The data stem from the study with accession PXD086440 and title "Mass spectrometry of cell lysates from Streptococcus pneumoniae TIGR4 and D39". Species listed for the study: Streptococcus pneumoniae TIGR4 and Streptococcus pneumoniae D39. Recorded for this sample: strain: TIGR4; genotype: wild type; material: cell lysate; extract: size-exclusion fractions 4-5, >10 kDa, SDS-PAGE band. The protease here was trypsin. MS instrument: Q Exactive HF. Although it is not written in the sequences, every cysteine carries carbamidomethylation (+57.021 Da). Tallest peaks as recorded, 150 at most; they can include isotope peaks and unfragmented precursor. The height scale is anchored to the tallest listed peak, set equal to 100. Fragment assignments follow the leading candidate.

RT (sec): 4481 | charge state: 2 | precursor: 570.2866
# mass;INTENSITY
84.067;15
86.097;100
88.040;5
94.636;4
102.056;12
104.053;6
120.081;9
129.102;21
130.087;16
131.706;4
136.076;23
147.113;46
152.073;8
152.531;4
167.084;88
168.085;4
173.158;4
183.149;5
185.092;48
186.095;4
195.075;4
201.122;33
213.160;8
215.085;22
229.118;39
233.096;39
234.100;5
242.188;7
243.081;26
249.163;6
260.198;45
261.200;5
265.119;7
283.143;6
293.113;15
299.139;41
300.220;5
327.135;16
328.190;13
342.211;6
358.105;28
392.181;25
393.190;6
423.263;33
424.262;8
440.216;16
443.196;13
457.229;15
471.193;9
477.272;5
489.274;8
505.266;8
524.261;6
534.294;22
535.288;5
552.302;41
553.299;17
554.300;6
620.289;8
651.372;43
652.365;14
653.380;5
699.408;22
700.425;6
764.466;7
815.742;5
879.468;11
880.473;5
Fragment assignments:
* 147.113 = y1 +K
* 260.198 = y2 +L
* 423.263 = y3 +Y
* 552.302 = y4 +E
* 651.372 = y5 +V
* 764.466 = y6 +L
* 879.468 = y7 +D
* 129.102 = y1-H2O
* 130.087 = y1-NH3
* 242.188 = y2-H2O
* 534.294 = y4-H2O
* 243.081 = b2-H2O
* 358.105 = b3-H2O
* 471.193 = b4-H2O
* 102.056 = a1
* 233.096 = a2
* 201.122 = int. DL-CO
* 213.160 = int. LV
* 229.118 = int. DL
* 265.119 = int. EY-CO
* 293.113 = int. EY
* 392.181 = int. VEY
* 457.229 = int. DLVE
* 505.266 = int. LVEY
* 86.097 = imm L/I
* 88.040 = imm D
* 104.053 = imm M
* 136.076 = imm Y
* 234.100 = a2 iso1
* 261.200 = y2 iso1
* 880.473 = y7 iso1
Proposed sequence: EMDLVEYLK [99%]
Theoretical neutral mass: 1138.5580 Da; Mass error: +0.6 ppm; Matched intensity: 60%; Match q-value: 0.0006; From protein: Isoleucine--tRNA ligase (ileS, Q04JB0); Protein's organism: Streptococcus pneumoniae; Order taken from the database: E1-M2